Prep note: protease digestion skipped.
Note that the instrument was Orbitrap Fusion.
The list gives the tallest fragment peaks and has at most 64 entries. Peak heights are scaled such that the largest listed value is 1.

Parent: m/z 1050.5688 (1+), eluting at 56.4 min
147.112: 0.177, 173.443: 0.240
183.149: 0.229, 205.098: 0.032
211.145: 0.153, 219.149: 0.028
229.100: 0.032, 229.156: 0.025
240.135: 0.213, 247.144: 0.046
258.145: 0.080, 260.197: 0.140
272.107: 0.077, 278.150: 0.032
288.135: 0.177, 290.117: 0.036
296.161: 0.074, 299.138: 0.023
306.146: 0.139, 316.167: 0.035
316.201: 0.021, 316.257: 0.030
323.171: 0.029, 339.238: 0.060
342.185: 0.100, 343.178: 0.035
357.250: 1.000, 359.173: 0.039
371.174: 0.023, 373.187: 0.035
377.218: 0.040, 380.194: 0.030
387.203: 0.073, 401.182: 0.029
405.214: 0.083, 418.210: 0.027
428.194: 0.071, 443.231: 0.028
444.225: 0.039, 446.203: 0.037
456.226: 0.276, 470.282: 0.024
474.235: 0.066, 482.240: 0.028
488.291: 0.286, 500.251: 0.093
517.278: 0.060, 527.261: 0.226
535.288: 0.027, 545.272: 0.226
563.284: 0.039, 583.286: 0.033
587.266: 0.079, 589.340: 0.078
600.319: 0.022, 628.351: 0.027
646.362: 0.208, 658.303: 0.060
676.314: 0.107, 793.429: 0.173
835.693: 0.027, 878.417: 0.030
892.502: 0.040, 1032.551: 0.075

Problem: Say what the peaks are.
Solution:
357.250 y(3)
488.291 y(4)
183.149 internal-PL-CO
545.272 b(6)-H2O
646.362 y(6)
288.135 internal-FGT-H2O
147.112 y(1)
793.429 y(7)
211.145 internal-PL
260.197 y(2)
306.146 internal-FGT
676.314 b(7)-H2O
342.185 internal-MPL
405.214 b(4)
258.145 b(3)
589.340 y(5)
272.107 internal-GTM-H2O
1032.551 precursor-H2O
339.238 y(3)-H2O
247.144 internal-VF
892.502 y(8)
377.218 a(4)
444.225 b(5)-H2O
563.284 b(6)
290.117 internal-GTM
229.100 internal-MP
205.098 internal-FG
219.149 internal-VF-CO
443.231 internal-TMPL
628.351 y(6)-H2O
535.288 a(6)
470.282 y(4)-H2O

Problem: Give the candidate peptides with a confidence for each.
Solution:
1) ASVFGTMPLK: 0.99

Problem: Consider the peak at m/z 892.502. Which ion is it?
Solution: m/z 892.502 is assigned as y(8), that is, the last 8 residues (VFGTMPLK), charge 1+.

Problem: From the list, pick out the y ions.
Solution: y1, y2, y3, y4, y5, y6, y7 and y8.

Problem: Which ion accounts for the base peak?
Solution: m/z 357.250 represents y(3), namely the last 3 residues (PLK), charge 1+.